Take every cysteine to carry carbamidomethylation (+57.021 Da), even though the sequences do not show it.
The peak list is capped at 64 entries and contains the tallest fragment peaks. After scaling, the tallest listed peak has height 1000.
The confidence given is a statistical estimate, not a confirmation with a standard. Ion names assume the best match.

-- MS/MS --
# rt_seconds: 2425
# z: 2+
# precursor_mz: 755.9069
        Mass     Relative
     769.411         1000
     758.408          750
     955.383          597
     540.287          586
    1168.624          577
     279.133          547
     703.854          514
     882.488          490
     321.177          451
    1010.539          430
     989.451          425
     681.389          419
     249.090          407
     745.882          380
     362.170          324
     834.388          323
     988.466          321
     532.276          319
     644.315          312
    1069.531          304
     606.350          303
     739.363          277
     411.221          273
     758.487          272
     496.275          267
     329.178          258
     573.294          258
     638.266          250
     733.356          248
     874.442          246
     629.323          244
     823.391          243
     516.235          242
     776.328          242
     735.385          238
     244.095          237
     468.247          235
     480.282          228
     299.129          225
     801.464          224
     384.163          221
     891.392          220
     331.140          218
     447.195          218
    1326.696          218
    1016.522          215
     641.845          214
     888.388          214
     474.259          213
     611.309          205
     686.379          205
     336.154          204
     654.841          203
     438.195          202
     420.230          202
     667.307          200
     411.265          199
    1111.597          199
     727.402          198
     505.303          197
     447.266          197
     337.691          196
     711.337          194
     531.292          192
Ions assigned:
321.177	y3
336.154	internal-YTA
505.303	y5
606.350	y6
611.309	b7-H2O
629.323	b7
654.841	y13-H2O^2
769.411	y7
882.488	y8
1010.539	y9
1111.597	y10
1168.624	y11
1326.696	y13
Leading candidate: LAGTGTQIYTALSSK (99%)
Calculated mass: 1509.8039 Da | Explained intensity: 24% | Backbone bonds with an ion: 9 of 14 | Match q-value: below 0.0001 | Neutral mass: 1509.799 Da

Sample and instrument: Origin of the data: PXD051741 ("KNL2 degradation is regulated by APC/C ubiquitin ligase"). The analysed material came from Arabidopsis thaliana. Experimental condition: extract: IgG bead affinity purification, in-gel tryptic digest. Protease used: trypsin. Note that the instrument was maXis.